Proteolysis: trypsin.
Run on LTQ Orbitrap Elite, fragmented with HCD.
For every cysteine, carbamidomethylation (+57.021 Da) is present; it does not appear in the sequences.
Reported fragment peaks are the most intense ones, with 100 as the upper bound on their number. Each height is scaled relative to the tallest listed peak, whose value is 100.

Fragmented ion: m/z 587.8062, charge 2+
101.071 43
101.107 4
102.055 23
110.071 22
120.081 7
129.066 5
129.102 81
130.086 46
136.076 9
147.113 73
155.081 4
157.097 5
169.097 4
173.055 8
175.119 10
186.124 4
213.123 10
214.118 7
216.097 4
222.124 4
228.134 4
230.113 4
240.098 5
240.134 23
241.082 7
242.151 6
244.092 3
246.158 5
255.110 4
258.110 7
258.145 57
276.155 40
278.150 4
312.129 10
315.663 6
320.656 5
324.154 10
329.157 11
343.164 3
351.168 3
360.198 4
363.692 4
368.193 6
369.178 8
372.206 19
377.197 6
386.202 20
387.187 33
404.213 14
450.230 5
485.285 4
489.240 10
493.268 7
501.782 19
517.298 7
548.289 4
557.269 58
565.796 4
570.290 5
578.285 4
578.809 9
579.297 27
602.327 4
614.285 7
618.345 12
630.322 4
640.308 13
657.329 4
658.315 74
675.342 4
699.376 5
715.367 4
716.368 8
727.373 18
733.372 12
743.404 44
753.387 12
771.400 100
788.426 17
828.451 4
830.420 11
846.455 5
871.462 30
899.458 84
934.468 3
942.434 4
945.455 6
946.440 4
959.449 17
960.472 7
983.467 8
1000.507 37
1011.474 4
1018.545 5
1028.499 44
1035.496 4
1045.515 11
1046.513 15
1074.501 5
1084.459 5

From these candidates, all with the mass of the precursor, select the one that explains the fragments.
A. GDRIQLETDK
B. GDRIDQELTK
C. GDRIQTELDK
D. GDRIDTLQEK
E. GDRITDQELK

GDRIDTLQEK (D).

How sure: almost certain
Labelled peaks: 771.400 is b7, 899.458 is b8, 129.102 is y1-H2O, 658.315 is b6, 147.113 is y1, 557.269 is b5, 258.145 is y2-H2O, 130.086 is y1-NH3, 743.404 is a7, 1028.499 is b9, 101.071 is Imm-Q, 276.155 is y2, 1000.507 is a9, 387.187 is y3-NH3, 871.462 is a8, 579.297 is precursor-NH3++, 102.055 is Imm-E, 386.202 is b7++, 501.782 is y8++, 404.213 is y3, 640.308 is b6-H2O, 618.345 is y5, 753.387 is b7-H2O, 733.372 is y6, 329.157 is b3, 312.129 is b3-NH3, 173.055 is b2, 258.110 is internal-QE, 493.268 is y8-NH3++, 517.298 is y4, 242.151 is internal-LQ, 377.197 is b7-H2O++, 450.230 is b8++, 846.455 is y7, 240.098 is internal-QE-H2O, 320.656 is b6-H2O++, 230.113 is internal-QE-CO, 630.322 is a6, 101.107 is Imm-K, 1011.474 is b9-NH3, 828.451 is y7-H2O, 715.367 is y6-H2O